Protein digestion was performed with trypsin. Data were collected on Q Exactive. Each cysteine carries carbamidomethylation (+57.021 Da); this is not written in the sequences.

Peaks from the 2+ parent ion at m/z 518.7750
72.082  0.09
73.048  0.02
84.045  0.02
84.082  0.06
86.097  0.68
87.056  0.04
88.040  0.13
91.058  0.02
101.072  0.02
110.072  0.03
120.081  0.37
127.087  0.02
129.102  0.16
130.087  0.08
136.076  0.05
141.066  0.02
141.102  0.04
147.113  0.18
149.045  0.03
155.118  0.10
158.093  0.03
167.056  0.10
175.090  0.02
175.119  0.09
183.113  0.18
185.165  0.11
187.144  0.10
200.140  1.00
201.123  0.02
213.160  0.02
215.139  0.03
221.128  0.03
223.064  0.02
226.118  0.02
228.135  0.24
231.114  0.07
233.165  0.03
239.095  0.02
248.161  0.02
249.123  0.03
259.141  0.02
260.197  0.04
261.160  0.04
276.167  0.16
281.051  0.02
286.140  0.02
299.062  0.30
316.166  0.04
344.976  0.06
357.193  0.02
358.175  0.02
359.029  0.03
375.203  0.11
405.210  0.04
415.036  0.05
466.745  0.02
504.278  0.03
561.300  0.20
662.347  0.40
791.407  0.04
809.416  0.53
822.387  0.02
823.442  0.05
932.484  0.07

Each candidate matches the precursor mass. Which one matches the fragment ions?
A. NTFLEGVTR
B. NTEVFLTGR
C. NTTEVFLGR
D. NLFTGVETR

D; NLFTGVETR. The b and y ion matches total 3 for A, 1 for B, 1 for C and 9 for D.

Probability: 0.99
What each peak is:
200.140,a2
86.097,imm(L/I)
809.416,y7
662.347,y6
120.081,imm(F)
228.135,b2
561.300,y5
276.167,y2
375.203,b3
175.119,y1
72.082,imm(V)
231.114,FT-18 internal
261.160,LF internal
405.210,y3
791.407,y7-18
87.056,a1
249.123,FT internal
504.278,y4
233.165,LF-28 internal
221.128,FT-28 internal
158.093,y1-17
358.175,b3-17
259.141,y2-17
84.045,imm(E-18)
286.140,GVE internal
357.193,b3-18